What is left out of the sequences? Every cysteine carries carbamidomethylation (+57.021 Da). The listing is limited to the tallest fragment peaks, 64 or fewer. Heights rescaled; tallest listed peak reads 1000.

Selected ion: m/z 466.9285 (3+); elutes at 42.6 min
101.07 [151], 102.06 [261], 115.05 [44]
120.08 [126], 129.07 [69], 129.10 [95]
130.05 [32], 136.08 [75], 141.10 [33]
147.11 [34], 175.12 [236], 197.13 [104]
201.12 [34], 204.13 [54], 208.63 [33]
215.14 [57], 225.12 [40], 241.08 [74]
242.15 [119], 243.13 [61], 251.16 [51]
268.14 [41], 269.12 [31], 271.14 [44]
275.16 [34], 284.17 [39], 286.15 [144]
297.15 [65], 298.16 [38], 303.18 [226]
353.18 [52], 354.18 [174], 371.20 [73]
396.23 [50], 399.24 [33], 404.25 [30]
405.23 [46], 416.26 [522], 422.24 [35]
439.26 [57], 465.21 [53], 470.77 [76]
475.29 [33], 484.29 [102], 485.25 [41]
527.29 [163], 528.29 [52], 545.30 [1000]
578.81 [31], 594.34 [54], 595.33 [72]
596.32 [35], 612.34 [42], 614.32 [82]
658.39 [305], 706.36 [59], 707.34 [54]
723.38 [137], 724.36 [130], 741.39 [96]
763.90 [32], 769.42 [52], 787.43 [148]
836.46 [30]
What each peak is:
175.12	y1
303.18	y2
416.26	y3
208.63	y3++
545.30	y4
658.39	y5
787.43	y6
484.29	b3
612.34	b4
741.39	b5
286.15	y2-NH3
399.24	y3-NH3
527.29	y4-H2O
769.42	y6-H2O
354.18	b2-NH3
594.34	b4-H2O
298.16	b4-NH3++
723.38	b5-H2O
724.36	b5-NH3
836.46	b6-H2O
101.07	a1
215.14	int. EL-CO
225.12	int. EL-H2O
242.15	int. LQ
243.13	int. EL
102.06	immonium E
Top hit: QK(+114.04)LQELELQR
Reliability: 0.99
Close rivals: -
Mods: a diglycine remnant of ubiquitin on K2
Theoretical neutral mass: 1397.7627 Da
Error: +0.7 ppm
Matched intensity: 68%
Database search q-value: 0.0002
Protein match: A-kinase anchoring protein 17A (Akap17a, A0AAA9WW07)
Location: 332-341
Organism: Mus musculus
Precursor neutral mass: 1397.764 Da

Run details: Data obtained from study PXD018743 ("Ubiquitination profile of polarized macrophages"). organism=Mus musculus. Sample details: material: macrophages; treatment: interleukin-4; extract: K-ε-GG ubiquitin remnant peptide enrichment. Digestion enzyme: trypsin. Instrument: Q Exactive; fragmentation: HCD.